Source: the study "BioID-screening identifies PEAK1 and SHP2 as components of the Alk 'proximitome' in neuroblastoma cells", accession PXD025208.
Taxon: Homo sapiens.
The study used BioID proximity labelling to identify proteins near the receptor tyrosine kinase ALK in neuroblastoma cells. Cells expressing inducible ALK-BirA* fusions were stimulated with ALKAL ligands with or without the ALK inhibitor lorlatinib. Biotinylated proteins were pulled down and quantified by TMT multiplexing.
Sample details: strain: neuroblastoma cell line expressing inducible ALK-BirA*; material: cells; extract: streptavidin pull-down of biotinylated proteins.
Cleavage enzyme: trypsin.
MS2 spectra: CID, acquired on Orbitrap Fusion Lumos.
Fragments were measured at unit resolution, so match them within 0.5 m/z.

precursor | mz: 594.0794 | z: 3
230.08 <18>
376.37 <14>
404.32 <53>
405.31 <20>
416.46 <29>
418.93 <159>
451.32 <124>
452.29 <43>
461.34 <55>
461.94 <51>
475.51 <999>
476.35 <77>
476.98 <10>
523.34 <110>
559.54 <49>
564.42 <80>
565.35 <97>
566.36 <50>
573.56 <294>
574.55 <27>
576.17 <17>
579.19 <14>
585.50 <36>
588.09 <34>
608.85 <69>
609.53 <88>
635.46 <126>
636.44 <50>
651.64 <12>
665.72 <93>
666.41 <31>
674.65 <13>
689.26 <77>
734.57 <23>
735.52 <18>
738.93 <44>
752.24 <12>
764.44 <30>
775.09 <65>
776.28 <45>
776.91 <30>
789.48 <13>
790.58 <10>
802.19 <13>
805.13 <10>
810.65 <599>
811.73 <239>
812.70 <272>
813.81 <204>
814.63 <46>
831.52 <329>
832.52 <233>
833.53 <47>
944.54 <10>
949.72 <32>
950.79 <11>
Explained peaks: {"451.32": "y1", "564.42": "y2", "635.46": "y3", "734.57": "y4", "831.52": "y5", "416.46": "y5++", "404.32": "b1", "418.93": "b2++", "949.72": "b3", "475.51": "b3++", "573.56": "b5++", "608.85": "b6++", "665.72": "b7++", "405.31": "b1 isotope", "452.29": "y1 isotope", "636.44": "y3 isotope", "950.79": "b3 isotope"}
Best hit: [+304.2071]-VK[+304.2071]IPVAIK[+304.2071] (confident)
Precursor error: -0.2 ppm; Bonds covered: 7 of 7; Neutral mass: 1779.216 Da; Residues the ladder does not order: none